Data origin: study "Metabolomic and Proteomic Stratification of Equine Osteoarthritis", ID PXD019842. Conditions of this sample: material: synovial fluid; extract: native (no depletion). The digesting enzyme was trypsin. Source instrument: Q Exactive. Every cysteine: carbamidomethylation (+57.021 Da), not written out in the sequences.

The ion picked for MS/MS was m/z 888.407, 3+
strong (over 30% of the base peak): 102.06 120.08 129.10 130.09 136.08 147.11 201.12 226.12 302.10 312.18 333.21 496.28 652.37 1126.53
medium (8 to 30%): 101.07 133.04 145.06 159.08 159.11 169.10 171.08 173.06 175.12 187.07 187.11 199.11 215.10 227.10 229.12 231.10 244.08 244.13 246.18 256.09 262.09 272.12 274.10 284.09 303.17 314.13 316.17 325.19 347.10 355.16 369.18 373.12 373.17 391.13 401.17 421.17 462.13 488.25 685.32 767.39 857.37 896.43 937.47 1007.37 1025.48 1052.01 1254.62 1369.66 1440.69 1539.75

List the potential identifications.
{"VN(deam)GECTEFSVVADKTEEDGVYSVK": "98%"}

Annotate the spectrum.
147.11 is y1, 246.18 is y2, 333.21 is y3, 496.28 is y4, 652.37 is y6, 767.39 is y7, 896.43 is y8, 1025.48 is y9, 1126.53 is y10, 1254.62 is y11, 1369.66 is y12, 685.32 is y12^2, 1440.69 is y13, 1539.75 is y14, 1052.01 is y19^2, 215.10 is b2, 272.12 is b3, 401.17 is b4, 129.10 is y1-H2O, 130.09 is y1-NH3, 1007.37 is b9-H2O, 187.11 is a2, 244.13 is a3, 373.17 is a4, 284.09 is int N(deam)GE-H2O, 302.10 is int N(deam)GE, 347.10 is int GEC, 373.12 is int ECT-H2O, 391.13 is int ECT, 462.13 is int N(deam)GEC, 102.06 is E immonium, 120.08 is F immonium, 133.04 is C(cam) immonium, 136.08 is Y immonium

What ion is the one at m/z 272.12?
You are looking at b3 at m/z 272.12, which corresponds to the first 3 residues (VNG), charge 1+.

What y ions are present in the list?
y1, y2, y3, y4, y6, y7, y8, y9, y10, y11, y12, y13, y14 and y19.

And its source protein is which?
Lipocalin/cytosolic fatty-acid binding domain-containing protein (LOC100053601, A0A5F5PQP7), residues 127 to 150 (other genes whose proteins hold it: 1).

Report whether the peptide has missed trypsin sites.
Yes; the enzyme missed 1, after K14.